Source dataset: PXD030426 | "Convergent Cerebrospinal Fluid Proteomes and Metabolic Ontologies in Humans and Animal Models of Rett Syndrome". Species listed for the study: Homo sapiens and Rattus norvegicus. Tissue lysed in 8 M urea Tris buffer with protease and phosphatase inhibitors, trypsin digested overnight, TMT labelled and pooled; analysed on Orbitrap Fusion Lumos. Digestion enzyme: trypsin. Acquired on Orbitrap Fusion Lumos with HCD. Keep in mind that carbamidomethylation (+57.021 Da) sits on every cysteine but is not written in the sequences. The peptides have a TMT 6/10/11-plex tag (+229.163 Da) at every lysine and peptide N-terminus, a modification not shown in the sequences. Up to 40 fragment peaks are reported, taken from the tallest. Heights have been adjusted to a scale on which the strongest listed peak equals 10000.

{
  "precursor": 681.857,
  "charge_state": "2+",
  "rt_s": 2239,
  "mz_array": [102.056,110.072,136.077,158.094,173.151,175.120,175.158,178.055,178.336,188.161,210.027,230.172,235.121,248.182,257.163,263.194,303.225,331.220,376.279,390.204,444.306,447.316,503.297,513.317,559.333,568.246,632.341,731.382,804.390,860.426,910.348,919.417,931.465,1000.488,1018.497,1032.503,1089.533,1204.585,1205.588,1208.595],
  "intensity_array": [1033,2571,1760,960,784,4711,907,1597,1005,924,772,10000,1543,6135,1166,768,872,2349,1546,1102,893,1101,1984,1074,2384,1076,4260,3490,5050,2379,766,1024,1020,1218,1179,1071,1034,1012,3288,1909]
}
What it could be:
1. TIDGDEASAVR [firm, 99%]
Calculated mass: 1361.6990 Da | Explained intensity: 60% | Backbone bonds with an ion: 9 of 10 | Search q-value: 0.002 | Measured neutral mass: 1361.699 Da | Termini: one end was not made by the enzyme | Order taken from the database: G4-D5
Fragment ions:
y1 175.120
y5 503.297
y6 632.341
y8 804.390
y9 919.417
y10 1032.503
b1 331.220
b2 444.306
b3 559.333
b5 731.382
b6 860.426
b7 931.465
b8 1018.497
b9 1089.533
y1-NH3 158.094
y2-NH3 257.163
b8-H2O 1000.488
a1 303.225
immonium E 102.056
intact tag 230.172